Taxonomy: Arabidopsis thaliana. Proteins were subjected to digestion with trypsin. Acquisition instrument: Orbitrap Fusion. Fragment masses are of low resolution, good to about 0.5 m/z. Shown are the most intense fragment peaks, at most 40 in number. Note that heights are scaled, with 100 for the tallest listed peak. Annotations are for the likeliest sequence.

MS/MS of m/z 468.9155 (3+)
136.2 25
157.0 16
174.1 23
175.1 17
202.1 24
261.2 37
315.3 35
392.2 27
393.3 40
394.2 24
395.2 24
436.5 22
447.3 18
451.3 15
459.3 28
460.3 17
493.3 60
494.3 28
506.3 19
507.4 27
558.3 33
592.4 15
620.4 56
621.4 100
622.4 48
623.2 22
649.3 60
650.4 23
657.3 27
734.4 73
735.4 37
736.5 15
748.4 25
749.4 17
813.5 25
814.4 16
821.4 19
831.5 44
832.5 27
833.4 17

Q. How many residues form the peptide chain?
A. It has 14 residues.

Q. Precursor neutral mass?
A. M = (m/z − 1.00728) × 3 = 1403.725 Da.

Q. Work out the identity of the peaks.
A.
y3 +GGK: 261.2
y4 +M: 392.2
y5 +T: 493.3
y6 +V: 592.4
y7 +G: 649.3
y8 +V: 748.4
y13 2+: 621.4
b4: 459.3
b5 +V: 558.3
b6 +V: 657.3
b8 +VG: 813.5
b10 2+ +VT: 507.4
y7 isotope: 650.4
b8 isotope: 814.4

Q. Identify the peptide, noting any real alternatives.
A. YGTHVVVGVTMGGK
Confidence: high

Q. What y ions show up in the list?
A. y3, y4, y5, y6, y7, y8 and y13.

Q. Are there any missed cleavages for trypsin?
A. None.

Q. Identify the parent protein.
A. MACPF domain-containing protein NSL1 (NSL1, Q9SGN6), residues 176 to 189; the same sequence is also encoded elsewhere (other genes: 1).